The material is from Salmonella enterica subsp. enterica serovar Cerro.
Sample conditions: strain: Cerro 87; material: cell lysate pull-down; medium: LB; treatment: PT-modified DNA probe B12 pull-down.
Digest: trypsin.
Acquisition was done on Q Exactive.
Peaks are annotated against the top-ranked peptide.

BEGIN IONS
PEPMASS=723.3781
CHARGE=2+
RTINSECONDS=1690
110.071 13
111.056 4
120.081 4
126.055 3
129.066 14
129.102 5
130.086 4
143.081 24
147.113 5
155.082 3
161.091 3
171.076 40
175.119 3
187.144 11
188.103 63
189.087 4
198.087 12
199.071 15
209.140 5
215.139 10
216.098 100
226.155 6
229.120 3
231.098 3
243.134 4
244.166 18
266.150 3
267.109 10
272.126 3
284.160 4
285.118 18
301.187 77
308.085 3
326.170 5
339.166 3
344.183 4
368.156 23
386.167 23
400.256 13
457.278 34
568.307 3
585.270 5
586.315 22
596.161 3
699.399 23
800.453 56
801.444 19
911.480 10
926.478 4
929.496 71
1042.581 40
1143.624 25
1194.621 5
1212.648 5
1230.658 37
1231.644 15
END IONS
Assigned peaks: y1 +K = 147.113, y2 +P = 244.166, y3 +G = 301.187, y4 +V = 400.256, y5 +G = 457.278, y6 +E = 586.315, y7 +I = 699.399, y8 +T = 800.453, y9 +E = 929.496, y10 +L = 1042.581, y11 +T = 1143.624, y12 +S = 1230.658, b2 +NT = 216.098, y1-H2O = 129.102, y1-NH3 = 130.086, y2-H2O = 226.155, y3-NH3 = 284.160, y6-H2O = 568.307, y9-H2O = 911.480, y12-H2O = 1212.648, b2-H2O = 198.087, b2-NH3 = 199.071, b3-H2O = 285.118, b4-H2O = 386.167, a2 = 188.103, int. GP = 155.082, int. TS-CO = 161.091, int. TS-H2O = 171.076, int. TL-CO = 187.144, int. TS = 189.087, int. TL = 215.139, int. ET = 231.098, int. LE = 243.134, int. TLE-H2O = 326.170, int. TLE = 344.183
Call: NTSTLETIEGVGPK
Confidence: 99%
Close rivals: n/a
Chemical formula: C61H104N16O24; Calculated mass: 1444.7409 Da; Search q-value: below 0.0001; Residues whose order the peaks leave open: N1-T2